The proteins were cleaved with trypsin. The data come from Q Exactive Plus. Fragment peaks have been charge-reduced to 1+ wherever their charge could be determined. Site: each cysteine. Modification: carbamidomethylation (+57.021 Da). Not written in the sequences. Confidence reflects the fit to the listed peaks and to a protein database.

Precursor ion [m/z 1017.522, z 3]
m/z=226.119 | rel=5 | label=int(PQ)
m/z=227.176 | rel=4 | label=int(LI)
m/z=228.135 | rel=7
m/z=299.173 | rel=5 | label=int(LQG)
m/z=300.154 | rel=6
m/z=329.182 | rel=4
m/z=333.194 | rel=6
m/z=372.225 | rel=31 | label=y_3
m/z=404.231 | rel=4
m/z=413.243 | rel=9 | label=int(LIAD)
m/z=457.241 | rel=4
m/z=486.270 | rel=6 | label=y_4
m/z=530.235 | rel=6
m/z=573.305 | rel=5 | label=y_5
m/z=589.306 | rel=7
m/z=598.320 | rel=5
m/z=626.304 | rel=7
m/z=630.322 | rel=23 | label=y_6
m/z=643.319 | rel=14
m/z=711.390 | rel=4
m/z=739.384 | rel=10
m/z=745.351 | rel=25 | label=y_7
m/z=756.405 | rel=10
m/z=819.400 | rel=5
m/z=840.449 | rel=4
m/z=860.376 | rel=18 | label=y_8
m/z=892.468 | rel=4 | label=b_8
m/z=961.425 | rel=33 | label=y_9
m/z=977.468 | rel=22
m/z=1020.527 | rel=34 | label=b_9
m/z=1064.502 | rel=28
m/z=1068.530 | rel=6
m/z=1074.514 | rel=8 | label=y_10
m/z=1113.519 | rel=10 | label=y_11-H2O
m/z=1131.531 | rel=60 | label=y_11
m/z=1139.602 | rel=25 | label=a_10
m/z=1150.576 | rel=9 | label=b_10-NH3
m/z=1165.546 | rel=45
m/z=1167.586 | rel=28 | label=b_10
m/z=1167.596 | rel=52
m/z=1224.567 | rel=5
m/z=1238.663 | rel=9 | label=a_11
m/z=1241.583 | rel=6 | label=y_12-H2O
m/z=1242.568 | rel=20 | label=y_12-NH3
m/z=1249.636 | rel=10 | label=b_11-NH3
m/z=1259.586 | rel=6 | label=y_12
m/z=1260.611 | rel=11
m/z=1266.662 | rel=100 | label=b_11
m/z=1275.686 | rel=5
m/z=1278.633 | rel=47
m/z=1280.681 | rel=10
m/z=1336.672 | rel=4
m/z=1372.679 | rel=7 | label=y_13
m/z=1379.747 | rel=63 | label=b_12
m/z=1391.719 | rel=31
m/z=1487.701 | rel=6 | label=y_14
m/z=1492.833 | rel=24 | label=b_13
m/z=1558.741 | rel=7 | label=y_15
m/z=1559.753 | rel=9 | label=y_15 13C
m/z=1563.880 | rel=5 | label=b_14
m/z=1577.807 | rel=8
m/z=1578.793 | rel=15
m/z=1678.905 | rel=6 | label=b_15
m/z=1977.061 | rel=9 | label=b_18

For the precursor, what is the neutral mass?
3049.544 Da, obtained as 3 × (m/z − 1.00728).

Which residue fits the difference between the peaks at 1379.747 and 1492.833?
The observed gap, 113.086, agrees with the residue mass of leucine or isoleucine (L/I), 113.084.

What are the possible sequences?
VALQQTHNQFVLIADLQGLTDN(+0.98)GSNPQK
Reliability: 99%

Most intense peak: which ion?
m/z 1266.662 corresponds to b_11, i.e. the first 11 residues (VALQQTHNQFV), charge 1+.

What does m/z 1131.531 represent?
You are looking at y_11 at m/z 1131.531, which corresponds to the last 11 residues (GLTDNGSNPQK), charge 1+.